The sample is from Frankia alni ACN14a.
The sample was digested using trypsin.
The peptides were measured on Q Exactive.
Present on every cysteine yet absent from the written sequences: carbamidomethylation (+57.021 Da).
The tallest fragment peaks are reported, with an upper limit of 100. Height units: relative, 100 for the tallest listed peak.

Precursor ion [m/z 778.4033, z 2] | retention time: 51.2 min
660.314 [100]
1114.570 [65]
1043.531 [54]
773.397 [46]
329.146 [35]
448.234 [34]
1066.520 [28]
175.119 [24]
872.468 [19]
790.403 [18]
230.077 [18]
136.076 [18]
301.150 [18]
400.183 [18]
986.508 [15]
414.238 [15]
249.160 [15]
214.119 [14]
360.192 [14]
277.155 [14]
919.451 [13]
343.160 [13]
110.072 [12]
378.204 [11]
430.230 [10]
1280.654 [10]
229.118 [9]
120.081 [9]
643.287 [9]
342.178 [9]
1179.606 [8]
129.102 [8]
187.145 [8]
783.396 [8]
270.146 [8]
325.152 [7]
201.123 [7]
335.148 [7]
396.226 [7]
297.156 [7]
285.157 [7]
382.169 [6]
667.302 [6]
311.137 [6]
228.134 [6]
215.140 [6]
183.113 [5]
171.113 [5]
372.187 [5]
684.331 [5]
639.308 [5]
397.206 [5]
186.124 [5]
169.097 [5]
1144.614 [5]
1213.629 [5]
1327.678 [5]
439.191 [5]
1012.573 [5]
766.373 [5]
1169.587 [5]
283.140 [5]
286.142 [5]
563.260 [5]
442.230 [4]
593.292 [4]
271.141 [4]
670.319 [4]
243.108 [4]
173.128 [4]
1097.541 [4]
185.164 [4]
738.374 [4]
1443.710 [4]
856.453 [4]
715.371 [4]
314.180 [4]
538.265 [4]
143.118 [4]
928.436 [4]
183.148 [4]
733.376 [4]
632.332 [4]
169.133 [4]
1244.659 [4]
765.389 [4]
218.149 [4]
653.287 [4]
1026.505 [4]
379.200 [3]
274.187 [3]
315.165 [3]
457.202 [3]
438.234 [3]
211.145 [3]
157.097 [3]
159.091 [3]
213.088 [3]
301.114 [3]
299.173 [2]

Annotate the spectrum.
ion	m/z
internal GV-28	129.10
internal VA-28	143.12
internal GV	157.10
internal VA	171.11
y1	175.12
internal IP-28	183.15
internal NV-28	186.12
a2	201.12
internal IP	211.15
internal PD	213.09
internal NV	214.12
internal GVA	228.13
b2	229.12
internal DGG	230.08
internal AGN	243.11
internal GNV	271.14
internal GGVA	285.16
b3	286.14
a4	315.17
b4-18	325.15
internal DGGV	329.15
y2	335.15
internal VAGN	342.18
b4	343.16
a5	414.24
b5	442.23
y3	448.23
y4	563.26
y5-17	643.29
y5	660.31
b8-17	667.30
b8	684.33
b9-18	765.39
b9-17	766.37
y6	773.40
b9	783.40
y7	872.47
y8	986.51
y9-17	1026.51
y9	1043.53
y10-17	1097.54
y10	1114.57
y11	1213.63
y13	1327.68

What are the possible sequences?
1. IDGGVAGNVIPDLCR (90%)
Likely also present: IYTIFEGTSEIQR, charge 2, m/z 778.90; its peaks: b2 277.16, b3 378.20, y5 632.33, y7 790.40, y8 919.45, y9 1066.52, y10 1179.61, y11 1280.65, y12 1443.71